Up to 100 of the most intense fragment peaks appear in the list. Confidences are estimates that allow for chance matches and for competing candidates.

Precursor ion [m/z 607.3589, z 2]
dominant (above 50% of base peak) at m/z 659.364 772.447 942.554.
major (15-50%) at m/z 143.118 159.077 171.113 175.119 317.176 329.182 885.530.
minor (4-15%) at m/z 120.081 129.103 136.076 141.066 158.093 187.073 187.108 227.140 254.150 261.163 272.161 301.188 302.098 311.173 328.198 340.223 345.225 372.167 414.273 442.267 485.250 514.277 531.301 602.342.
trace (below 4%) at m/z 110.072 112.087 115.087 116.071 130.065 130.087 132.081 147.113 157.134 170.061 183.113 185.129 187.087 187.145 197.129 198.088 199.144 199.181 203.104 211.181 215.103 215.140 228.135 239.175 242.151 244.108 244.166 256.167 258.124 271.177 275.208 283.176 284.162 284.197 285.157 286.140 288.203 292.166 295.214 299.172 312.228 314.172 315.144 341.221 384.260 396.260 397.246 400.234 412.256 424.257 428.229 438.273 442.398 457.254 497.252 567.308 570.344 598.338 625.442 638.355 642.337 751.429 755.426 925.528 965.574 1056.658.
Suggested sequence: TGIGIIGAWGLR
Reliability: secure, 99%
Modified residues: none
Error: +4.4 ppm
Cleavages seen: 10 of 11
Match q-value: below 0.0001
What each peak is:
772.45 → y7
942.55 → y9
659.36 → y6
143.12 → internal GI-CO
329.18 → b4
175.12 → y1
885.53 → y8
159.08 → b2
171.11 → internal GI
311.17 → b4-H2O
514.28 → y4-NH3
272.16 → b3
414.27 → a5
602.34 → y5
372.17 → internal GAWG
141.07 → b2-H2O
254.15 → b3-H2O
301.19 → a4
328.20 → y3-NH3
531.30 → y4
442.27 → b5
345.23 → y3
158.09 → y1-NH3
228.14 → internal GIG
271.18 → y2-NH3
284.20 → internal IGI
341.22 → internal GIGI
424.26 → b5-H2O
258.12 → internal AW
244.17 → a3
315.14 → internal GAW
244.11 → internal WG
755.43 → y7-NH3
642.34 → y6-NH3
925.53 → y9-NH3
288.20 → y2
242.15 → internal IGA
428.23 → internal IGAW
112.09 → R-NH3 immonium
Probably mixed in: ADDVAAWETILAEYKK [z=3] - y1 147.11, b2 187.07, y2 275.21, b3 302.10, y3 438.27, y5 638.36, y8 965.57

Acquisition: Conditions of this sample: material: cell pellet. The proteins had been digested by trypsin. Instrument | Q Exactive.